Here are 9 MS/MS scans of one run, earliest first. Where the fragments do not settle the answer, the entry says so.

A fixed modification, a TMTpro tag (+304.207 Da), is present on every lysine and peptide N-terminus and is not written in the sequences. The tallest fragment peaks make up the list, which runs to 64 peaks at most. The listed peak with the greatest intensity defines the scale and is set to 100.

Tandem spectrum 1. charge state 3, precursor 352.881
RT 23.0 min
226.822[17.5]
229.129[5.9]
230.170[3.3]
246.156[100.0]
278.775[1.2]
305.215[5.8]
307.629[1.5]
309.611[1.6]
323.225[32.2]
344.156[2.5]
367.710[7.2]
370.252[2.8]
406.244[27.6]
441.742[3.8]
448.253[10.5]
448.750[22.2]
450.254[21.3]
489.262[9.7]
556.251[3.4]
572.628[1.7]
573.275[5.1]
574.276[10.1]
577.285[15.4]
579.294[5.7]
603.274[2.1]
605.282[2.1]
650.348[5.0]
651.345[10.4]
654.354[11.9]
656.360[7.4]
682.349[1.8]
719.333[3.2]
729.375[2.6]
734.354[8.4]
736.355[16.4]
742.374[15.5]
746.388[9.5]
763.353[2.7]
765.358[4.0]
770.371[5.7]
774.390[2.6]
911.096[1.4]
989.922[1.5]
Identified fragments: nothing assigned
Assignment: unknown

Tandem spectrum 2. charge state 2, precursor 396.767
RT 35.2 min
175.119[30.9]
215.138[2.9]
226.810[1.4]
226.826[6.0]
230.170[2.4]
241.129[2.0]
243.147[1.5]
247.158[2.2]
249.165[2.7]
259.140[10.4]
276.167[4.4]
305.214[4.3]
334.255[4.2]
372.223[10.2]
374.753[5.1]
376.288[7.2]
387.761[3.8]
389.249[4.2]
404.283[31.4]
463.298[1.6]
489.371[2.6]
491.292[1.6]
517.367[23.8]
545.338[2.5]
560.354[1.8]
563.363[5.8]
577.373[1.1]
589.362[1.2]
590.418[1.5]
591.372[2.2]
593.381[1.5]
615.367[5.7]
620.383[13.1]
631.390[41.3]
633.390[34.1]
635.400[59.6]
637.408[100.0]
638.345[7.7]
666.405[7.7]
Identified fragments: nothing assigned
Assignment: unassigned

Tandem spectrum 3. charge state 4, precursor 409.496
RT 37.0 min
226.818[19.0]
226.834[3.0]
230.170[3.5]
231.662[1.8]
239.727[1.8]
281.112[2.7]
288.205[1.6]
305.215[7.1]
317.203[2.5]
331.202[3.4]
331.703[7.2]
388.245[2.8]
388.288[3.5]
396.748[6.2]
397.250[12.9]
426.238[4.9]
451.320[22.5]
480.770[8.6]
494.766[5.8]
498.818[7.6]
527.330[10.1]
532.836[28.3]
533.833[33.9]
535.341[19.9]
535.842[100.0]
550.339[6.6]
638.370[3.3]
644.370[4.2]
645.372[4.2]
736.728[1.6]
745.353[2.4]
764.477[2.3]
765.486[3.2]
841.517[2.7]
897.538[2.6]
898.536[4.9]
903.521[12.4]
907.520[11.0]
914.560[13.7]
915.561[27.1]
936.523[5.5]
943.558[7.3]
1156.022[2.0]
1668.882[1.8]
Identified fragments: 451.320 -> y1, 898.536 -> y5, 426.238 -> b4++, 494.766 -> b5++, 305.215 -> cleaved tag
Assignment: REFNHPVK [70%]

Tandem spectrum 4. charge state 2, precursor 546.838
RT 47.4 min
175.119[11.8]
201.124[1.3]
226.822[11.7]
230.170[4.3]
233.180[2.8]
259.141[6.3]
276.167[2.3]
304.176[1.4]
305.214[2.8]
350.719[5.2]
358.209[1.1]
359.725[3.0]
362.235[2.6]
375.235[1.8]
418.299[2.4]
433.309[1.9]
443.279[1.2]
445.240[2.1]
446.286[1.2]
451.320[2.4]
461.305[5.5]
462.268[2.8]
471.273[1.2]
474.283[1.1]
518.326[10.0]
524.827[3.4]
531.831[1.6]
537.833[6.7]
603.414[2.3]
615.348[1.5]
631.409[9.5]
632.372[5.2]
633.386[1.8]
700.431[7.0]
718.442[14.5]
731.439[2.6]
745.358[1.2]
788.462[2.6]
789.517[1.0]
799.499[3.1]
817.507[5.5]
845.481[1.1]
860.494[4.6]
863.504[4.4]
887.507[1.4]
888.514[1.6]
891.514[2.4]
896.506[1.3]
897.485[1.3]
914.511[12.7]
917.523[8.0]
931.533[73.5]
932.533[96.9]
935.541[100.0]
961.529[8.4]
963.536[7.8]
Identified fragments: 175.119 -> y1, 276.167 -> y2, 375.235 -> y3, 462.268 -> y4, 418.299 -> b1, 631.409 -> b3, 718.442 -> b4, 817.507 -> b5, 259.141 -> y2-NH3, 358.209 -> y3-NH3, 445.240 -> y4-NH3, 700.431 -> b4-H2O, 799.499 -> b5-H2O, 603.414 -> a3, 789.517 -> a5, 537.833 -> precursor-H2O++, 305.214 -> cleaved tag
Assignment: LNVSVTR [75%]

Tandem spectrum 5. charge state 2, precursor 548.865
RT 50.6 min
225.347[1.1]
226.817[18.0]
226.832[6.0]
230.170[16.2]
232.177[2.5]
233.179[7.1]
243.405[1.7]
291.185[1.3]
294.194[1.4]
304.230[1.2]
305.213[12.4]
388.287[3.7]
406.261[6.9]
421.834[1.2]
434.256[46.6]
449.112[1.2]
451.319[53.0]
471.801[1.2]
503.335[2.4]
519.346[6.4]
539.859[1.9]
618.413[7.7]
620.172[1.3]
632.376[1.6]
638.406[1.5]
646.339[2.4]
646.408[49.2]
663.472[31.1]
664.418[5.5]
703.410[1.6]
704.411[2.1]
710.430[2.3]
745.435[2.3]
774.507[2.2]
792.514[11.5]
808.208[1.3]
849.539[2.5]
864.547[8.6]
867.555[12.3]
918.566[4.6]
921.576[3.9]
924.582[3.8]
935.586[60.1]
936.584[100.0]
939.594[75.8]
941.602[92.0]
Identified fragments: nothing assigned
Assignment: no reliable match

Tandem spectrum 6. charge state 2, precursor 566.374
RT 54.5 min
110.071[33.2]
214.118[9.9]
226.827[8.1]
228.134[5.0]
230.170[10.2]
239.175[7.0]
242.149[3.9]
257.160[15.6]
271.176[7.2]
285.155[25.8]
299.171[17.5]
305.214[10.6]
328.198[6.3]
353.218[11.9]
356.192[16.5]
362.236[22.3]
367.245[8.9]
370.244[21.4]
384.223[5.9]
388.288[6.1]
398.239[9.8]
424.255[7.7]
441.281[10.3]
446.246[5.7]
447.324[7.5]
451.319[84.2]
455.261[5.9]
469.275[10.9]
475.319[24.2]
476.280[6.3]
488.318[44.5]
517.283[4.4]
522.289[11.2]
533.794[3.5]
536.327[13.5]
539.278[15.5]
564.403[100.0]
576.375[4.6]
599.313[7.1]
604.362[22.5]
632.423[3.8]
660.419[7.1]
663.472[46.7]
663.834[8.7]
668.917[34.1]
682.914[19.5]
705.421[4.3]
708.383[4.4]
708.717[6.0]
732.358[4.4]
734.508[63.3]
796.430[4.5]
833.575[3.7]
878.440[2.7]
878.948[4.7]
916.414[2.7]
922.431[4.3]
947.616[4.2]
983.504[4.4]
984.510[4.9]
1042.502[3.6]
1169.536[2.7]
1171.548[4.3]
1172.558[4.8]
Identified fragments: nothing assigned
Assignment: no reliable match

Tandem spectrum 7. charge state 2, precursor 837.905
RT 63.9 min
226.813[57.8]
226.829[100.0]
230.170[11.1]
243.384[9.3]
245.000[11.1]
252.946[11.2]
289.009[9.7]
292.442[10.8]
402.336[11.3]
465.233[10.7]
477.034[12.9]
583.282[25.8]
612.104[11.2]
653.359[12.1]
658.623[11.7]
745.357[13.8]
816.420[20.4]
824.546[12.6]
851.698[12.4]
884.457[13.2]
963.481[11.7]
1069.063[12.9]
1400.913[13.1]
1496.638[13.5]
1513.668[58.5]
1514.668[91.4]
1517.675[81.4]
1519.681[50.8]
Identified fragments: 583.282 -> y5, 653.359 -> b3, 816.420 -> b4, 963.481 -> b5
Assignment: SNFYFESASYR [80%]

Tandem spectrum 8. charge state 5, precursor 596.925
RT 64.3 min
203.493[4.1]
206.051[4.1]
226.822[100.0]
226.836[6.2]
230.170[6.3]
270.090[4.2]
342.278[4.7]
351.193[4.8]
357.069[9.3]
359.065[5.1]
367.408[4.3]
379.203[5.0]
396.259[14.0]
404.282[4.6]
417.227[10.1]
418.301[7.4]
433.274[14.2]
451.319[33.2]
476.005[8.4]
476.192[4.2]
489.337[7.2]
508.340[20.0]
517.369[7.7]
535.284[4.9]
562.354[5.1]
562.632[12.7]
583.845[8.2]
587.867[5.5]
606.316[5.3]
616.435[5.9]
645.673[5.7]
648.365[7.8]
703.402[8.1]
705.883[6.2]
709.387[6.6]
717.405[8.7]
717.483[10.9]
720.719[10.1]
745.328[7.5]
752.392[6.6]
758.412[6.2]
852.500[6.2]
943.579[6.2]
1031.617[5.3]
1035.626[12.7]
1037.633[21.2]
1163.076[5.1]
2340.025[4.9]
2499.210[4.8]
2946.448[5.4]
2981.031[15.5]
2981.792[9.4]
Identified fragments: 396.259 -> y4++, 583.845 -> y7++, 648.365 -> y8++, 705.883 -> y9++, 433.274 -> b1, 709.387 -> b3, 717.405 -> b9++, 562.632 -> b11+++
Assignment: QFELQVRPMHDEFVEPSKR [90%]

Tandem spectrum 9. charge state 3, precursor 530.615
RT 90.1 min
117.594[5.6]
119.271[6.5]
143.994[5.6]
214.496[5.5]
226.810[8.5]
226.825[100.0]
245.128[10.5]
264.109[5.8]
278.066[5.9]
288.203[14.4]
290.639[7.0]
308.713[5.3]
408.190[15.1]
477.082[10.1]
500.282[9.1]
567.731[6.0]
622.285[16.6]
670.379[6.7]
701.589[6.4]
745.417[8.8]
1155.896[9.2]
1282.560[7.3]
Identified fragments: nothing assigned
Assignment: no reliable match

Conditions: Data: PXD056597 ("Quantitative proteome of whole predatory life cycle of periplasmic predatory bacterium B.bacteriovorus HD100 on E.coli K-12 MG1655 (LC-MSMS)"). The biological source of the sample is Bdellovibrio bacteriovorus HD100. Conditions of this sample: strain: HD100 and K-12 MG1655; material: cell pellet; genotype: wild type; medium: Ca/HEPES buffer. The digesting enzyme was trypsin. Instrument used: Orbitrap Fusion Lumos.